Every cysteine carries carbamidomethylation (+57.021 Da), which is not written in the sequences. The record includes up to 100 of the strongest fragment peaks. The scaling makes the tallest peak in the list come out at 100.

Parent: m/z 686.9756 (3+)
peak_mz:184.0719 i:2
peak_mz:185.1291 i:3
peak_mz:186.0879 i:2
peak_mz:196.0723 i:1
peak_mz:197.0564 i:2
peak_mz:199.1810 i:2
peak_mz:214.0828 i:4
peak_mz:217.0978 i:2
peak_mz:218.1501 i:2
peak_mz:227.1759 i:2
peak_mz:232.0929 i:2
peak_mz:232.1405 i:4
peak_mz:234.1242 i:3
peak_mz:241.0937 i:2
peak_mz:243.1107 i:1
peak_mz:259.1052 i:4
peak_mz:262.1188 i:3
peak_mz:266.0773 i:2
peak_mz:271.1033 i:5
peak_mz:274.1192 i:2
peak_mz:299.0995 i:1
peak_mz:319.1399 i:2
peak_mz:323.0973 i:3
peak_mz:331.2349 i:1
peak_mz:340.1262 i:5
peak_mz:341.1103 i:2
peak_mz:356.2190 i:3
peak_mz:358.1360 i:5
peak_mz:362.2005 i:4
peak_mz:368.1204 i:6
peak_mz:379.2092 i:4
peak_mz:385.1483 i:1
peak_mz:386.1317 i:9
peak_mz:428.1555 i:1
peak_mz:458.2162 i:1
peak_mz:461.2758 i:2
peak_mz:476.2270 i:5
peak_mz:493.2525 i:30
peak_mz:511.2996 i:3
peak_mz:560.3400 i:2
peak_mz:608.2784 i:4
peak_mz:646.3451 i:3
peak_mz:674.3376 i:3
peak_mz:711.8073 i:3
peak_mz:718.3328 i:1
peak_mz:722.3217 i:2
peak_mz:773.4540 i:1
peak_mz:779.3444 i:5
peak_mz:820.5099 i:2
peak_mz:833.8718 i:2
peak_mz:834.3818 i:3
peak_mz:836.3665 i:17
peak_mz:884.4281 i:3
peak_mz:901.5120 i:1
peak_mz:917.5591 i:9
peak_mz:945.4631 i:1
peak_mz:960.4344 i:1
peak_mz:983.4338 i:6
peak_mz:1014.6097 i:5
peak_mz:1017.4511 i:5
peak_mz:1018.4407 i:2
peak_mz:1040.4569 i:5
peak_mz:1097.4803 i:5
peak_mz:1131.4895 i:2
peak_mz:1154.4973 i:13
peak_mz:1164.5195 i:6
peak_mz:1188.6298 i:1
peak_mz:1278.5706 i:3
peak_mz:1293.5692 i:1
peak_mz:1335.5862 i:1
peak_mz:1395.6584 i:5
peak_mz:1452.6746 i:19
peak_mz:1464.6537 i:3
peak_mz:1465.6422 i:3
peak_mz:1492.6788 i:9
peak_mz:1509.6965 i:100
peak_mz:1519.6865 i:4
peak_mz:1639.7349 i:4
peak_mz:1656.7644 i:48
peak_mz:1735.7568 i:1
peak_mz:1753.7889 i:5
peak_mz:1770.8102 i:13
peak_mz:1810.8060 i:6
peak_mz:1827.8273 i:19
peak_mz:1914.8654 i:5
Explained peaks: 836.3665: y16^2, 1827.8273: y17, 1914.8654: y18, 232.0929: b3, 945.4631: b10, 1278.5706: b13, 1810.8060: y17-NH3, 214.0828: b3-H2O, 186.0879: b4-NH3^2
Match: GSSRSSTPKGDMSAVNDESF - highly likely
PTMs: none
Elemental formula: C82H131N25O35S
Theoretical neutral mass: 2057.8960 Da
Share of listed intensity explained: 12%
Bonds covered: 5 of 19
From protein: RING1 and YY1-binding protein (RYBP, Q8N488)
Position in protein: 209-228
Protein's organism: Homo sapiens

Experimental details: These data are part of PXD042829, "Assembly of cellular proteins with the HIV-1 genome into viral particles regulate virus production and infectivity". The sample was taken from Homo sapiens. Sample details: strain: SupT1; material: whole-cell lysate; dataset: whole-cell proteome. The peptides come from proteins digested with trypsin. The measurements were made on Q Exactive. Processing: isotope clusters collapsed and converted to charge 1; other peaks left as measured.